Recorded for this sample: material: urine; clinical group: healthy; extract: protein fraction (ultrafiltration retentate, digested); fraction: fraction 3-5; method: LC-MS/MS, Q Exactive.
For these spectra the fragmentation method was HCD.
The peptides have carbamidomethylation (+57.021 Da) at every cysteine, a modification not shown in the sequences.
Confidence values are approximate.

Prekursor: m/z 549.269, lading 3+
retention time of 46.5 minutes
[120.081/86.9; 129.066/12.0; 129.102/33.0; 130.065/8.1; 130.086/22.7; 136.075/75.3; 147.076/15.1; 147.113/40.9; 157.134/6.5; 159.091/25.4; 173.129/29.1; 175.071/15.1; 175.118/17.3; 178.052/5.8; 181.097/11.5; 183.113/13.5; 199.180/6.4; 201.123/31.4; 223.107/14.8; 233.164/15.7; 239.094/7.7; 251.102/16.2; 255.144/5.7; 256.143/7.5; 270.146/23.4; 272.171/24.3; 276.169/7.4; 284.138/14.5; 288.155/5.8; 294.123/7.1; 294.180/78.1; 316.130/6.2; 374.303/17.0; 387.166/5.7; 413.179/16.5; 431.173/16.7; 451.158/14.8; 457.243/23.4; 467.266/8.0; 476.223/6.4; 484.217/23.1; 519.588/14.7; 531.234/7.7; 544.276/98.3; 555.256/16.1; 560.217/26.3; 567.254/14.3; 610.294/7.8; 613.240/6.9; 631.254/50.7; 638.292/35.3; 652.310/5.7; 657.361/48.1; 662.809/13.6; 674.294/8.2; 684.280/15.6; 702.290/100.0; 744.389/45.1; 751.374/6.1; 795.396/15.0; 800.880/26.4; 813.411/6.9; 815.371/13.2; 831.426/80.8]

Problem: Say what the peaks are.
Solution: 147.113 y1+; 294.180 y2+; 457.243 y3+; 544.276 y4+; 657.361 y5+; 744.389 y6+; 831.426 y7+; 431.173 b3+; 560.217 b4+; 631.254 b5+; 702.290 b6+; 815.371 b7+; 129.102 y1-H2O+; 130.086 y1-NH3+; 276.169 y2-H2O+; 813.411 y7-H2O+; 181.097 b2-CH4SO+; 567.254 b5-CH4SO+; 613.240 b5-H2O+; 638.292 b6-CH4SO+; 684.280 b6-H2O+; 751.374 b7-CH4SO+; 674.294 a6+; 147.076 internal-SS-CO; 173.129 internal-LS-CO; 175.071 internal-SS; 183.113 internal-LS-H2O; 201.123 internal-LS; 223.107 internal-SY-CO; 251.102 internal-SY; 256.143 internal-PW-CO; 270.146 internal-LSS-H2O; 284.138 internal-PW; 288.155 internal-LSS; 316.130 internal-WE; 387.166 internal-WEA; 413.179 internal-PWE; 484.217 internal-PWEA; 555.256 internal-PWEAA; 120.081 immonium F; 136.075 immonium Y; 159.091 immonium W

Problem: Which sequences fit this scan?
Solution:
* M[Oxidation]PWEAALSSLSYFK [99%]

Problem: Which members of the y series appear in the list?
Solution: y1, y2, y3, y4, y5, y6 and y7.